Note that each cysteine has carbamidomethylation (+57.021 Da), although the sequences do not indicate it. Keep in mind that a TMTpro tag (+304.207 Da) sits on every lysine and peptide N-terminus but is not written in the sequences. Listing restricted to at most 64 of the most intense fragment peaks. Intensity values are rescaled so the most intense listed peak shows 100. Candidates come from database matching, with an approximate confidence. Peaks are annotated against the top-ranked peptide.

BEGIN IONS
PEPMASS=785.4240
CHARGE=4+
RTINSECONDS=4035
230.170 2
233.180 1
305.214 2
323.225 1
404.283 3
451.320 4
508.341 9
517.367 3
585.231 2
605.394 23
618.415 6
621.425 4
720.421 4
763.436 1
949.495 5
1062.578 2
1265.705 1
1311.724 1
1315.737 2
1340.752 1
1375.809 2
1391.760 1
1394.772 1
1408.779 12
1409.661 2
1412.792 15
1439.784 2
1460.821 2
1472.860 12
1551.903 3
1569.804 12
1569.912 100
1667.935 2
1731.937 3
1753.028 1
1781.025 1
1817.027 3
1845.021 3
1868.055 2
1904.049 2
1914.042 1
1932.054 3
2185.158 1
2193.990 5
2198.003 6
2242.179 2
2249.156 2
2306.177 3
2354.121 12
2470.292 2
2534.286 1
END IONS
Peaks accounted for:
y1	451.320
y2	508.341
y3	605.394
y4	720.421
b1	404.283
b2	517.367
b3	618.415
b10	1460.821
b13	1731.937
b14	1845.021
b15	1932.054
b17	2249.156
b18	2306.177
b20	2534.286
b13-CH4SO	1667.935
b14-CH4SO	1781.025
b15-CH4SO	1868.055
b15-H2O	1914.042
b17-CH4SO	2185.158
b18-CH4SO	2242.179
b20-CH4SO	2470.292
a14	1817.027
a15	1904.049
intact tag	305.214
Match: VLTPTQVM[+15.9949]NRPSSISW[+15.9949]DGLDPGK, probability 65%; anything else, probability 35%
Measured neutral mass: 3137.667 Da

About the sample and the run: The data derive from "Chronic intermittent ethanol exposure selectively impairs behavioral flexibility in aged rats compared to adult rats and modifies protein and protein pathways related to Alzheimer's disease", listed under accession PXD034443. The biological material was derived from Rattus norvegicus. Conditions of this sample: material: hippocampus; time: aged (70 weeks old at start); tmt mix: ethanol gavage and water gavage rats; fraction: 8. Proteolytic enzyme: trypsin. Instrument of acquisition: Q Exactive HF.